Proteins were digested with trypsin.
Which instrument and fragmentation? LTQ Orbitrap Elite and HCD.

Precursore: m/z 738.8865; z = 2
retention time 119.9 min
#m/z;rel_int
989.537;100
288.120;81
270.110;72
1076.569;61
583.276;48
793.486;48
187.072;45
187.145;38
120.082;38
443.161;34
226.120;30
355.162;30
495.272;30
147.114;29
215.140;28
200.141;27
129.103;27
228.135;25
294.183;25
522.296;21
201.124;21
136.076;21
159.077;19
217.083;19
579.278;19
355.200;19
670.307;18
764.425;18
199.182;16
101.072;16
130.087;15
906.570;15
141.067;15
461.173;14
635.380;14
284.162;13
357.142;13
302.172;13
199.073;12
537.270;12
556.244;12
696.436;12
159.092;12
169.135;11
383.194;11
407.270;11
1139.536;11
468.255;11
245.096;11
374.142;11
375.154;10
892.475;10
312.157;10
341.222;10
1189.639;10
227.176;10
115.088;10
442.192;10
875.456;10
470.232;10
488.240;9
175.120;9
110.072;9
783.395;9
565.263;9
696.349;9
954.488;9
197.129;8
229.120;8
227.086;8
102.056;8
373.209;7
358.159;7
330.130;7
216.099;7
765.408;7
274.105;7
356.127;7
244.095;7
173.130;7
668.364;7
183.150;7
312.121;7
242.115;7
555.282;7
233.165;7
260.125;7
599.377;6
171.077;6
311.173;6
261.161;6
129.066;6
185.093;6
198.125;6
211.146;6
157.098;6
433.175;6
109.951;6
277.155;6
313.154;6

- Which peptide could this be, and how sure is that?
    ADTLSPQELDIFK (high, 99%)

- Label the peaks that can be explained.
  101.072 -> imm(Q), 102.056 -> imm(E), 120.082 -> imm(F), 129.103 -> y1-H2O, 130.087 -> y1-NH3, 147.114 -> y1, 159.077 -> a2, 187.072 -> b2, 260.125 -> a3, 270.110 -> b3-H2O, 277.155 -> y2-NH3, 284.162 -> int(TLS-H2O), 288.120 -> b3, 294.183 -> y2, 302.172 -> int(TLS), 313.154 -> int(SPQ), 355.162 -> int(PQE), 383.194 -> b4-H2O, 407.270 -> y3, 470.232 -> b5-H2O, 488.240 -> b5, 495.272 -> y8^2, 522.296 -> y4, 583.276 -> int(PQELD), 635.380 -> y5, 764.425 -> y6, 875.456 -> y7-NH3, 892.475 -> y7, 989.537 -> y8, 1076.569 -> y9

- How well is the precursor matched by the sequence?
  Using the theoretical m/z of 738.8827, one obtains an error of +5.2 ppm.

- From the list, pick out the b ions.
  b2, b3 and b5.

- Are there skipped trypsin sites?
  It has none.

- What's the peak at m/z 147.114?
  Assignment for m/z 147.114: y1, i.e. the last residue (K), charge 1+.